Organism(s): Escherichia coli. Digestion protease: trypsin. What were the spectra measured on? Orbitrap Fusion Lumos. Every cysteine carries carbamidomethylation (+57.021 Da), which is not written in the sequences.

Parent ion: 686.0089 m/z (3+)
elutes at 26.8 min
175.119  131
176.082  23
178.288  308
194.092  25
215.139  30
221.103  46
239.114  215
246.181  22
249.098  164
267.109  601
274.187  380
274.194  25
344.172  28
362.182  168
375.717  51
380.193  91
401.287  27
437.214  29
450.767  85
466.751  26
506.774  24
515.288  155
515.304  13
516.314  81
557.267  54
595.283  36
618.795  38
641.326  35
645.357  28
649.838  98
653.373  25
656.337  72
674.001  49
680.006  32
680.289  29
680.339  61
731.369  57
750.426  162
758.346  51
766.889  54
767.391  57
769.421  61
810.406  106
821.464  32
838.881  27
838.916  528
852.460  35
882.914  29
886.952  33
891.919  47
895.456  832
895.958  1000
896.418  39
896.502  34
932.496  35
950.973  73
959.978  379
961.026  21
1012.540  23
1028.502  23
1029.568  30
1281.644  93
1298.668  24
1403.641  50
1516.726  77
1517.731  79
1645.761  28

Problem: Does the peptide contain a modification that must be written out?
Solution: None to report.

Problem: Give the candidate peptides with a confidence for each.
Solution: HEIGSAYPGDEVREIEVR
Confidence: 99%

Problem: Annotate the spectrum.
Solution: 175.12 y1, 239.11 a2, 249.10 b2-18, 267.11 b2, 274.19 y2, 362.18 b3-18, 380.19 b3, 437.21 b4, 450.77 y7^2, 506.77 y8-17^2, 515.29 y8^2, 516.31 y4, 595.28 b6, 641.33 y11-17^2, 645.36 y5, 649.84 y11^2, 680.01 precursor-18^3, 680.34 precursor-17^3, 731.37 y12^2, 758.35 b7, 766.89 y13^2, 767.39 y13^2 M+1, 810.41 y14^2, 838.92 y15^2, 882.91 b16-18^2, 886.95 y16-17^2, 891.92 b16^2, 895.46 y16^2, 895.96 y16^2 M+1, 950.97 y17-18^2, 959.98 y17^2, 1012.54 y8-17, 1028.50 precursor^2, 1029.57 y8, 1281.64 y11-17, 1298.67 y11

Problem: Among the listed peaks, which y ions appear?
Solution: y1, y2, y4, y5, y7, y8, y11, y12, y13, y14, y15, y16 and y17.

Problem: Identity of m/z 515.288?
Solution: The peak at m/z 515.288 is the ion y8^2, which here means the last 8 residues (EVREIEVR), charge 2+.